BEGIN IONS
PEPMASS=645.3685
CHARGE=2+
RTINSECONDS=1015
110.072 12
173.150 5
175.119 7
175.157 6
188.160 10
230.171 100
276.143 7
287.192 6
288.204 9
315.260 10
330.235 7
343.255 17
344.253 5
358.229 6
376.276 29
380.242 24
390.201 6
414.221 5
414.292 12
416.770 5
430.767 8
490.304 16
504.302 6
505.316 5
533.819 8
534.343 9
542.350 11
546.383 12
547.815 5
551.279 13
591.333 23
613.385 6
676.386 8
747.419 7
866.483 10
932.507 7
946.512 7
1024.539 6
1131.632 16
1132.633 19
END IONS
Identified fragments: 376.276: y1 | 546.383: y3 | 390.201: b1 | 230.171: whole tag
Possible peptides:
1. [TMT6plex]-C[Carbamidomethyl]AGPEAVK[TMT6plex]: likely
Measured neutral mass: 1288.722 Da

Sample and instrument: The sample was taken from Homo sapiens. Digest: trypsin. MS instrument: Q Exactive | fragmentation: HCD.